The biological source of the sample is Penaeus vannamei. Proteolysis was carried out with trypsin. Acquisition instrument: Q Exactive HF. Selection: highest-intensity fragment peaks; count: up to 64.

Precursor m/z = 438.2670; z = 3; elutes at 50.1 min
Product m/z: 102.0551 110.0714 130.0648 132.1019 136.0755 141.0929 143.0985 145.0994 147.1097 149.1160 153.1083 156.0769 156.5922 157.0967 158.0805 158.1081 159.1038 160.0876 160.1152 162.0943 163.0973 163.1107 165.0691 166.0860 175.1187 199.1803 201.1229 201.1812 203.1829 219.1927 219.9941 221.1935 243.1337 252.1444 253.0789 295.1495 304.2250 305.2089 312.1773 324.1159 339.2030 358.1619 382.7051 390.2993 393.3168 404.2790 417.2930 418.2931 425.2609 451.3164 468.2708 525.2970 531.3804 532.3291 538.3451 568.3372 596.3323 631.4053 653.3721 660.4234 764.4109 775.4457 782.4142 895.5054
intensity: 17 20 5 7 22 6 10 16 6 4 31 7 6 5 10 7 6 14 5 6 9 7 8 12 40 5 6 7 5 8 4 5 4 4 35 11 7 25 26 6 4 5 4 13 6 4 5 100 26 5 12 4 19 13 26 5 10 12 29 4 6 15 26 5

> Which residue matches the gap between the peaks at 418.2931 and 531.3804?
Here the gap is 113.0873, a match for leucine or isoleucine (L/I) with its residue mass of 113.0841.

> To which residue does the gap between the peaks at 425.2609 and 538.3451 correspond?
The gap amounts to 113.0842; the matching residue is leucine or isoleucine (L/I) at residue mass 113.0841.

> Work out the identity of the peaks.
Imm-E: 102.0551
Imm-H: 110.0714
y2^2: 156.5922
y1: 175.1187
int(IE): 243.1337
y2-17: 295.1495
y2: 312.1773
int(IED): 358.1619
y6-18^2: 382.7051
a1: 390.2993
b1: 418.2931
y3: 425.2609
b2: 531.3804
y4: 538.3451
y5: 653.3721
b3: 660.4234
y6-18: 764.4109
b4: 775.4457
y6: 782.4142
y7: 895.5054

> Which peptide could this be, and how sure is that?
* (itraq8)-LIEDLIHR | near certain, 99%

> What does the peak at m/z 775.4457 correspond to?
The annotation at m/z 775.4457 is b4, which stands for the first 4 residues (LIED), charge 1+.

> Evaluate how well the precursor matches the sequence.
A theoretical m/z of 438.2679 puts the error at -2.0 ppm.

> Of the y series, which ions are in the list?
y1, y2, y3, y4, y5, y6 and y7.